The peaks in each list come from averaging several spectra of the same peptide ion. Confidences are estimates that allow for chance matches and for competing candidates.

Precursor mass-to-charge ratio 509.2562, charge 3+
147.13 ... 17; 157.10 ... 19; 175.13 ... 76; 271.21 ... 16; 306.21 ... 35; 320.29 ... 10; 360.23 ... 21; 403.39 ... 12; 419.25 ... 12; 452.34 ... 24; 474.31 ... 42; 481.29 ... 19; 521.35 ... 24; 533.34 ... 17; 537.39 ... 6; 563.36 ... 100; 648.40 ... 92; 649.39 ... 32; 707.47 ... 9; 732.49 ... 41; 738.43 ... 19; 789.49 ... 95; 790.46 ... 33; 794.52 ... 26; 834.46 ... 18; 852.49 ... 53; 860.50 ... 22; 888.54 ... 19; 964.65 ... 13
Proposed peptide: DNHISVAGGIANAMR [very strong]
Mods: none | Molecular formula: C62H104N22O21S | Calculated mass: 1524.7467 Da | Backbone bonds with an ion: 6 of 14 | Order not shown by the fragments: D1-V6, G9-I10, A11-A13
Peak assignments:
157.10 → y1-H2O
175.13 → y1
306.21 → y2
360.23 → y3-NH3 or b7-H2O²⁺
452.34 → a4
648.40 → b6-H2O
649.39 → b6-H2O 13C
732.49 → y7
789.49 → y8
790.46 → y8 13C
794.52 → b8
834.46 → b9-NH3
860.50 → y9
964.65 → b10

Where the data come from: This one is from Zea mays. Which fragmentation method? HCD. Low-resolution MS/MS; allow 0.5 m/z on fragment masses.